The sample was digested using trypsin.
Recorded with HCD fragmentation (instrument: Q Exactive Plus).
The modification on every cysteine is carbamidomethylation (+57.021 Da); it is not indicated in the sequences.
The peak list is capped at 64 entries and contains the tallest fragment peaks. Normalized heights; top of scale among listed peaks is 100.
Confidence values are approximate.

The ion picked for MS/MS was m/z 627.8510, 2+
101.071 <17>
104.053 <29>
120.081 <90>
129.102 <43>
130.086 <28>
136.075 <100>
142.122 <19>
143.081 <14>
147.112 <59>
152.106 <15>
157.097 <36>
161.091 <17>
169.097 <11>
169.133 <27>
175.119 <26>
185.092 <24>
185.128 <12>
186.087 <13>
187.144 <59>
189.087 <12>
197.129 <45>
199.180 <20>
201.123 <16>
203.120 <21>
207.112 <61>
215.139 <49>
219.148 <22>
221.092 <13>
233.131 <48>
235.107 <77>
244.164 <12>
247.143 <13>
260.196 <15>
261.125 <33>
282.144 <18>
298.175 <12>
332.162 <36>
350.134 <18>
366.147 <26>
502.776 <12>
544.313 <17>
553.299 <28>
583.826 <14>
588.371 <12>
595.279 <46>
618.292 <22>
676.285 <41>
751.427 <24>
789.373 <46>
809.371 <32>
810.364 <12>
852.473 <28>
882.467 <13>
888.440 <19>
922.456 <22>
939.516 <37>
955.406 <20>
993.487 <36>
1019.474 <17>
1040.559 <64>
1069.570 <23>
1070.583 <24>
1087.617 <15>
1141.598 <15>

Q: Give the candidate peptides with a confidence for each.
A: LTTSTYNTLIK - 99%

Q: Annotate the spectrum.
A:
- y1, 147.11
- y2, 260.20
- y5, 588.37
- y6, 751.43
- y7, 852.47
- y8, 939.52
- y9, 1040.56
- y10, 1141.60
- b2, 215.14
- y1-H2O, 129.10
- y1-NH3, 130.09
- b2-H2O, 197.13
- b3-H2O, 298.18
- a2, 187.14
- immonium Y, 136.08

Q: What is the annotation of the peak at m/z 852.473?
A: It is y7 at m/z 852.473: the last 7 residues (TYNTLIK), charge 1+.

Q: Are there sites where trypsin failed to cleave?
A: The peptide contains none.

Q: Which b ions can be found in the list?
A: b2.

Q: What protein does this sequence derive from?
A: CCHC-type domain-containing protein (Mp_7g12900, A0AAF6BYY9), residues 348 to 358; it is shared, with other genes numbering 1.